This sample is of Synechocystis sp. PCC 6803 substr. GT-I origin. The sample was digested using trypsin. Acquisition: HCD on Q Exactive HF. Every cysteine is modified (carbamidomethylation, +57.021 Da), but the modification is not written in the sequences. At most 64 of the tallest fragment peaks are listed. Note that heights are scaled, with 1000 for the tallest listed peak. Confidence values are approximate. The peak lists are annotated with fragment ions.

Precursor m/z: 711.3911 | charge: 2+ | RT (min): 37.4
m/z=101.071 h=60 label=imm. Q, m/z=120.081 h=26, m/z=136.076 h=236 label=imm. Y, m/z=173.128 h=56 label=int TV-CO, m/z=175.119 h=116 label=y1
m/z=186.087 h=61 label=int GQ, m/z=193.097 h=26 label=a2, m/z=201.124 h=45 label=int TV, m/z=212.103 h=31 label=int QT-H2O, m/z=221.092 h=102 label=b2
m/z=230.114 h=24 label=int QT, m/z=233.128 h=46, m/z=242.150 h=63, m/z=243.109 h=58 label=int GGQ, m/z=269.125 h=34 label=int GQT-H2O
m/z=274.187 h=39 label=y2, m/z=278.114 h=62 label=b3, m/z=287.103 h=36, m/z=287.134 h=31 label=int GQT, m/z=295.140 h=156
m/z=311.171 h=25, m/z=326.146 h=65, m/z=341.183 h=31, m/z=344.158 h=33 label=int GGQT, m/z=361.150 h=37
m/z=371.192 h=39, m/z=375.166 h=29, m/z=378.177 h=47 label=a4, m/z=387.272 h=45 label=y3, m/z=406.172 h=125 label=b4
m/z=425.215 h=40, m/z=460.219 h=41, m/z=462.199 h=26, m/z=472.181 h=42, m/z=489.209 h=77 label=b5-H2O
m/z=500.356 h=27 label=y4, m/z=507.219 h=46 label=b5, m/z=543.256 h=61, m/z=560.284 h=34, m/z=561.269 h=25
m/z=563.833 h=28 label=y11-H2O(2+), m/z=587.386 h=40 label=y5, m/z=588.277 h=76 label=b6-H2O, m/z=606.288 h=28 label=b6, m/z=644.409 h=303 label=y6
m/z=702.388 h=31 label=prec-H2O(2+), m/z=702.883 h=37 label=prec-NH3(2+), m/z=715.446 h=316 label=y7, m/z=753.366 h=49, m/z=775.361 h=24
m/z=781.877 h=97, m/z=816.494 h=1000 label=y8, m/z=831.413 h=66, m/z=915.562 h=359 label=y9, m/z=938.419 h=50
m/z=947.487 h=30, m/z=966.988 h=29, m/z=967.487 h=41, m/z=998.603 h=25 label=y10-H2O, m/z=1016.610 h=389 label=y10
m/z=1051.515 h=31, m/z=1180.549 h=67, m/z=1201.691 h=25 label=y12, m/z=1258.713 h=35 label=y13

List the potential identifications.
* YGGQTVTAGSIIVR, 99%

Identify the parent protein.
Large ribosomal subunit protein bL27 (rpmA, P74267), residues 26 to 39.

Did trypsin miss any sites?
Count: 0.